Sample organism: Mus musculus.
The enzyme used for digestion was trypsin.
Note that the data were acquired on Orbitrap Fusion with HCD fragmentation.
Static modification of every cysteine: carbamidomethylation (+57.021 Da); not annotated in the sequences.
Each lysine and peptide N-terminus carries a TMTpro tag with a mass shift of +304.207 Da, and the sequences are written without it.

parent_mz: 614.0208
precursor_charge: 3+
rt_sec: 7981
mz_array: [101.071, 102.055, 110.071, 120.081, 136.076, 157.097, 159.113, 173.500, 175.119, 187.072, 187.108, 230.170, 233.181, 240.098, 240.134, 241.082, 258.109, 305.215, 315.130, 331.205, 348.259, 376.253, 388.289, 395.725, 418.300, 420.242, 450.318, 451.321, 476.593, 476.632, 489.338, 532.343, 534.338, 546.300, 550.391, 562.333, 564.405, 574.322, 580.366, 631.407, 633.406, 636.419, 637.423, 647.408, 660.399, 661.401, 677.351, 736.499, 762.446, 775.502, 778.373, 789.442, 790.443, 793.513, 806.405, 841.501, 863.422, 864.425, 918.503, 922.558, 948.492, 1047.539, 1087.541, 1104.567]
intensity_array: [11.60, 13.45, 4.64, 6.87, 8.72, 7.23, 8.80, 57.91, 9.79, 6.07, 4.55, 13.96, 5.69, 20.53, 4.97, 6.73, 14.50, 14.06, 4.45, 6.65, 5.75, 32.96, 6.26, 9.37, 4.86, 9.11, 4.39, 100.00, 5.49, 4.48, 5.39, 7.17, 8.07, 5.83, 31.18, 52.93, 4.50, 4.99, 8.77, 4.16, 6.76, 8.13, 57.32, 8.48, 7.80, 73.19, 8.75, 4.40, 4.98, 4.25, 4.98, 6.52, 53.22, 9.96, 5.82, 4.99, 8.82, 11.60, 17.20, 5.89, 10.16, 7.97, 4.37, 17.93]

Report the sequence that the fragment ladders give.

The neutral mass calculated from the precursor m/z 614.0208 and charge 3+ is 1839.041 Da.

From the C-terminus, the y series, with water plus one proton (19.018) as its origin:
y1 451.321: +432.303 = K(+304.21)
y2 550.391: +99.070 = V
y3 637.423: +87.032 = S
y ion 793.513: +156.090 = a mass that would fit R, or G + V
y ion 922.558: +129.045 = E
From the final y ion to the full peptide (MH+): 917.49 = an unassigned stretch

Start at 1.007 (a proton) and follow the b series from the N-terminus:
b1 376.253: +375.246 = A with the terminal +304.21
b2 562.333: +186.080 = W
b3 661.401: +99.068 = V
b4 790.443: +129.042 = E
b5 918.503: +128.060 = Q
b6 1047.539: +129.036 = E
b7 1104.567: +57.028 = G

The complement of y 637.423 lies 99.07 from b 1104.567: V

Match = AWVEQEGVSVK, mass (calc.) = 1839.039 Da.

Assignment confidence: secure, 99%
Peak identities: immonium Q 101.071; immonium E 102.055; internal-GV 157.097; internal-VS-CO 159.113; internal-EG 187.072; internal-VS 187.108; internal-EQ-H2O 240.098; internal-EQ 258.109; whole tag 305.215; internal-QEG 315.130; a1 348.259; b1 376.253; y1 451.321; a2 534.338; y2 550.391; b2 562.333; a3 633.406; y3 637.423; b3 661.401; a4 762.446; y5-H2O 775.502; b4 790.443; y5 793.513; b5 918.503; y6 922.558; b6 1047.539; b7-NH3 1087.541; b7 1104.567